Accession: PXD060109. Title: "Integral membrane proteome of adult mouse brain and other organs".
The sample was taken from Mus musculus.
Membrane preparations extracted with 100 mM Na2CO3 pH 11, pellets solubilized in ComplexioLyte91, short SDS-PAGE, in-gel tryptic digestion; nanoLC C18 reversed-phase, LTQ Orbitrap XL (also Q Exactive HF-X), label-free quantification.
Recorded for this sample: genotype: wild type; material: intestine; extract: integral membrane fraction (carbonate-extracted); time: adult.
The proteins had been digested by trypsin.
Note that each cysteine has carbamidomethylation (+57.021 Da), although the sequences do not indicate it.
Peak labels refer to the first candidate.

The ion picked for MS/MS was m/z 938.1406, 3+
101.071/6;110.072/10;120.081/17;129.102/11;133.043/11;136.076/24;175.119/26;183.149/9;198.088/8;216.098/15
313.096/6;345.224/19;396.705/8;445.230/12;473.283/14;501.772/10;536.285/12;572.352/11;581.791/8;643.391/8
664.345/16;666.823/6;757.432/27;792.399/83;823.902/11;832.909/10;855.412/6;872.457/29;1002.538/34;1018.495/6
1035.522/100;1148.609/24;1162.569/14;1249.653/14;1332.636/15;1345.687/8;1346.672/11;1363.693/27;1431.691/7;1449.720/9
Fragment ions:
- y1 +R, 175.119
- y3 +GL, 345.224
- y4 +Q, 473.283
- y5 +V, 572.352
- y6 +A, 643.391
- y7 +N, 757.432
- y8 +D, 872.457
- y9 +Y, 1035.522
- y10 +I, 1148.609
- y11 +T, 1249.653
- y12 +N, 1363.693
- b5, 536.285
- b6 +Q, 664.345
- b7 +Q, 792.399
- b7^2+, 396.705
- b8^2+ +P, 445.230
- b9 +L, 1002.538
- b9^2+, 501.772
- b10 +C, 1162.569
- b10^2+, 581.791
- b13 +TSV, 1449.720
- b15^2+ +NT, 832.909
- y9-NH3, 1018.495
- y12-H2O, 1345.687
- y12-NH3, 1346.672
- b12-H2O, 1332.636
- b12-H2O^2+, 666.823
- b13-H2O, 1431.691
- b15-H2O^2+, 823.902
- int NT-H2O, 198.088
- int NT, 216.098
- Imm-Q, 101.071
- Imm-H, 110.072
- Imm-C(cam), 133.043
- Imm-Y, 136.076
Peptide call: [+27.9949]-VTGLHQQPLCTSVNTIYDNAVQGLR
Chance of being right: 0.75
Next best: VT[+27.9949]GLHQQPLCTSVNTIYDNAVQGLR (0.10)
The doubt is over which residue is modified.
From protein: Leucine-rich repeat-containing protein 59 (Lrrc59, Q922Q8); Protein positions: 268-292; Organism: Mus musculus